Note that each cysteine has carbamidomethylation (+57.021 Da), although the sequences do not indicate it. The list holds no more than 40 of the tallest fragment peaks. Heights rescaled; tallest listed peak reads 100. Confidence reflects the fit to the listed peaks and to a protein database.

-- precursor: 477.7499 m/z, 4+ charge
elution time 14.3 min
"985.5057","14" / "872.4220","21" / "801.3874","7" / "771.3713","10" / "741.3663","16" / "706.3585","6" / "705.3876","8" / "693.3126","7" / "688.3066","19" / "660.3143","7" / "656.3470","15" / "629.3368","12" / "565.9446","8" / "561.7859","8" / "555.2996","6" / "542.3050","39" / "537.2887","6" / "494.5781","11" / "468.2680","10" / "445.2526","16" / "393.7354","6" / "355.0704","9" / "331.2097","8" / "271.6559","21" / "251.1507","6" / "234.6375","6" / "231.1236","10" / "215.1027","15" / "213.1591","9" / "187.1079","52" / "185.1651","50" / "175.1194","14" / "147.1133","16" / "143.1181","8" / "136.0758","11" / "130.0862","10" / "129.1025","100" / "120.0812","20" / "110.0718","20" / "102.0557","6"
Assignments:
175.12: y1 +R
331.21: y3 +GV
468.27: y4 +H
234.64: y4^2
555.30: y5 +S
656.35: y6 +T
771.37: y7 +D
872.42: y8 +T
985.51: y9 +L
561.79: y10^2 +H
741.37: y13^2 +ACK
494.58: y13^3
565.94: y15^3 +DV
213.16: b2 +LV
537.29: y5-H2O
185.17: a2
110.07: imm(H)
Proposed peptides:
- LVDVACKHLTDTSHGVR, probability 0.99
Mods: only the fixed ones | Precursor error: +1.1 ppm | Protein match: Integrator complex subunit 4 (INTS4, Q96HW7) | Location: 151-167 | Organism: Homo sapiens | Residues the ladder does not order: L1-V2, D3-V4, A5-K7, G15-V16

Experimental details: Sample from Homo sapiens. Proteins were subjected to digestion with trypsin. Tandem mass spectra were obtained by HCD.